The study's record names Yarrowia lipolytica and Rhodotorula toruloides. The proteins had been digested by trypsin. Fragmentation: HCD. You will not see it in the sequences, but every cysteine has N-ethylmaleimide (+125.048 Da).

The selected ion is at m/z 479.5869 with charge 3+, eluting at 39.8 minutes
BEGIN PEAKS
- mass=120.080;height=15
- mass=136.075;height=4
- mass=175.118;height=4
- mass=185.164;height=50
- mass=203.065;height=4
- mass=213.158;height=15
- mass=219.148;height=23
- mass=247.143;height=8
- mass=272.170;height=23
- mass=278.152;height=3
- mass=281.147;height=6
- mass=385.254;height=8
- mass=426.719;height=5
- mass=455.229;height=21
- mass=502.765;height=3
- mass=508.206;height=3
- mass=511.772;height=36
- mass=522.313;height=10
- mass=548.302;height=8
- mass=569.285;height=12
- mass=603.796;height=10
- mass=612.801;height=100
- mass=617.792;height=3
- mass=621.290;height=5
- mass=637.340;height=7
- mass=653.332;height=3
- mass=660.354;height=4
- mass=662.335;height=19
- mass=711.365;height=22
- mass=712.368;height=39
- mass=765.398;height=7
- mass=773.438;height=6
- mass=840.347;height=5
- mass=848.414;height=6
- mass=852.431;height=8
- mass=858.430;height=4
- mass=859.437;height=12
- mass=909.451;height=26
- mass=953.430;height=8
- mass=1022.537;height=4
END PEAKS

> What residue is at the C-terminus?
Arginine [R].

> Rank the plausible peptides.
IVSDLGSQDHLPR
Assignment confidence: 0.99

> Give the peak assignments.
mz,ion
175.118,y1
272.170,y2
385.254,y3
522.313,y4
637.340,y5
765.398,y6
852.431,y7
426.719,y7²⁺
909.451,y8
455.229,y8²⁺
1022.537,y9
511.772,y9²⁺
569.285,y10²⁺
612.801,y11²⁺
662.335,y12²⁺
213.158,b2
502.765,y9-H2O²⁺
603.796,y11-H2O²⁺
653.332,y12-H2O²⁺
185.164,a2
203.065,internal SD

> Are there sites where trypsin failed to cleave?
There are none.

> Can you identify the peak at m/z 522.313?
That's y4 at m/z 522.313, in other words the last 4 residues (HLPR), charge 1+.